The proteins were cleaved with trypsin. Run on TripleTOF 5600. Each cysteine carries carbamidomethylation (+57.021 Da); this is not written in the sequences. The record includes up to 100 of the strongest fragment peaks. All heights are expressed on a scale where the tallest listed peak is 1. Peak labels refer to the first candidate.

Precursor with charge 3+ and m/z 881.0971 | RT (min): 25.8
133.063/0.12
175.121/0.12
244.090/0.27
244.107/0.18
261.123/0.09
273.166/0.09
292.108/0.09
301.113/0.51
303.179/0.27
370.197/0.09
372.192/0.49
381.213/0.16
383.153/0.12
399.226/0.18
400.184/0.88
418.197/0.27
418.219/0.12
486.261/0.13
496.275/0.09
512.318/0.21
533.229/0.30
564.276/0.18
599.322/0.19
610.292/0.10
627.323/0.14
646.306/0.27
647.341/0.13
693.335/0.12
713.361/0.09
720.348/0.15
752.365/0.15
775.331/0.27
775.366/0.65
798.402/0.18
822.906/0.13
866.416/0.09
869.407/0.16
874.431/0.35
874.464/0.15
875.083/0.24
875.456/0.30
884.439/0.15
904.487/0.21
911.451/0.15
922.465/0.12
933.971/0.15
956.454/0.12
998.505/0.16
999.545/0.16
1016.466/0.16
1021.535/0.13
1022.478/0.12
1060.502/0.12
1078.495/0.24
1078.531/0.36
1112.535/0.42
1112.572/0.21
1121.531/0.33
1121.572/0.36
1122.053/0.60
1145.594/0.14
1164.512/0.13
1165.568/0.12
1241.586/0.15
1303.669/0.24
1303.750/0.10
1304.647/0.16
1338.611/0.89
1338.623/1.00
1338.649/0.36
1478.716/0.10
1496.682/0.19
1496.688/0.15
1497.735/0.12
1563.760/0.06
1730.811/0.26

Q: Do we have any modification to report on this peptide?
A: Yes, list deamidation on N21.

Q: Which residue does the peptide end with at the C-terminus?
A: It is arginine (R).

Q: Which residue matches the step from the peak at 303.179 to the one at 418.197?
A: The observed gap, 115.018, agrees with the residue mass of aspartate (D), 115.027.

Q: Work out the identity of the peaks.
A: 175.121 is y1 | 244.090 is b2 | 261.123 is PY internal | 301.113 is b3 | 303.179 is y2 | 372.192 is a4 | 383.153 is b4-NH3 | 399.226 is PIST internal | 400.184 is b4 | 418.197 is y3 | 533.229 is y4 | 564.276 is PYGFV internal | 646.306 is y5 | 693.335 is PYGFVE internal | 720.348 is y12^2 | 775.366 is y6 | 798.402 is b8 | 874.431 is y7 | 875.083 is precursor-H2O^3 | 875.456 is precursor-NH3^3 | 911.451 is b9 | 922.465 is y16^2 | 998.505 is b10 | 1016.466 is y18^2 | 1021.535 is y8 | 1060.502 is y9-H2O | 1078.531 is y9 | 1112.535 is y20-H2O^2 | 1121.572 is y20^2 | 1145.594 is b11 | 1241.586 is y10 | 1303.669 is b13 | 1338.623 is y11 | 1478.716 is y13-H2O | 1496.688 is y13 | 1563.760 is b15 | 1730.811 is y15

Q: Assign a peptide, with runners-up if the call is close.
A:
  DQGVPISTISFGTPYGFVEIN(deam)DQR | 0.98

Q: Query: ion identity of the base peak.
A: At m/z 1338.623 the ion is y11, which denotes the last 11 residues (PYGFVEINDQR), charge 1+.